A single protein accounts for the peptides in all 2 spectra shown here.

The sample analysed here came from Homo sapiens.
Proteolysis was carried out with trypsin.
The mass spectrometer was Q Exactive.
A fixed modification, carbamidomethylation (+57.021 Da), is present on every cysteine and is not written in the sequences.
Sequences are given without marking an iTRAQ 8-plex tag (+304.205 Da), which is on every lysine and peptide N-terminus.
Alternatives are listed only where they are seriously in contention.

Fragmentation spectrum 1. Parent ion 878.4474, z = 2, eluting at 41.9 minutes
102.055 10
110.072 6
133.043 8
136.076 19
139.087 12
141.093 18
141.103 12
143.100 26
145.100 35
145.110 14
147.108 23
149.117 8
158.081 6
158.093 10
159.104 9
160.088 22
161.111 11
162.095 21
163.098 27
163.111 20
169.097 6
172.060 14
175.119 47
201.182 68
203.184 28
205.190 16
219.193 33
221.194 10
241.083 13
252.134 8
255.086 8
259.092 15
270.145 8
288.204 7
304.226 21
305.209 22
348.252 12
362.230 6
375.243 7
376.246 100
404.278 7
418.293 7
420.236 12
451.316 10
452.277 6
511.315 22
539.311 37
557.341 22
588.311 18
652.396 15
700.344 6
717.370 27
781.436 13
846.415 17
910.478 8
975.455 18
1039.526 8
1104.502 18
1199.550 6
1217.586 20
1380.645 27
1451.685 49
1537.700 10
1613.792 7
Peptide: AYLEEECPATLR [very high, 99%]
Matched peaks: 102.06 is immonium E | 133.04 is immonium C(cam) | 136.08 is immonium Y | 158.09 is y1-NH3 | 175.12 is y1 | 252.13 is int PAT-H2O | 270.15 is int PAT | 288.20 is y2 | 348.25 is a1 | 376.25 is b1 | 511.32 is a2 | 539.31 is b2 | 557.34 is y5 | 652.40 is b3 | 700.34 is y6-NH3 | 717.37 is y6 | 781.44 is b4 | 846.42 is y7 | 910.48 is b5 | 975.46 is y8 | 1039.53 is b6 | 1104.50 is y9 | 1199.55 is b7 | 1217.59 is y10 | 1380.65 is y11

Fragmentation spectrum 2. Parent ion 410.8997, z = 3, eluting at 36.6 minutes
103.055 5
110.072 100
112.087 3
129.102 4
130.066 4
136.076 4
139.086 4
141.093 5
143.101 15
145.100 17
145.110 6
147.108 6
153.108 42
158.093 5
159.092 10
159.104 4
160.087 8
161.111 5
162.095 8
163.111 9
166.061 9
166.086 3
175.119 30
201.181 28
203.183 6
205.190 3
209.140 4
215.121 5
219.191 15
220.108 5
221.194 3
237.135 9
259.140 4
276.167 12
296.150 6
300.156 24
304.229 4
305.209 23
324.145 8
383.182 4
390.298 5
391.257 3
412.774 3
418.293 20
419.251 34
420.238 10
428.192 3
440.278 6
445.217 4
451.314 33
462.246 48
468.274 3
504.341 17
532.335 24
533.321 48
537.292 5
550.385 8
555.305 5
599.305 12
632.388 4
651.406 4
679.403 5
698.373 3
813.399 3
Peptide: IDVHWTR [very high, 99%]
Matched peaks: 110.07 is immonium H | 112.09 is immonium R-NH3 | 158.09 is y1-NH3 | 159.09 is immonium W | 175.12 is y1 | 209.14 is int VH-CO | 237.14 is int VH | 259.14 is y2-NH3 | 276.17 is y2 | 296.15 is int HW-CO | 300.16 is y4^2 | 324.15 is int HW | 390.30 is a1 | 418.29 is b1 | 445.22 is y3-NH3 | 462.25 is y3 | 533.32 is b2 | 599.31 is y4 | 632.39 is b3 | 698.37 is y5 | 813.40 is y6

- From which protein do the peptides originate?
  Zinc-alpha-2-glycoprotein (AZGP1, P25311).

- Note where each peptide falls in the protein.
  AYLEEECPATLR (180-191), IDVHWTR (235-241).

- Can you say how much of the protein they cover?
  Together they cover 19 out of 298 residues (6%).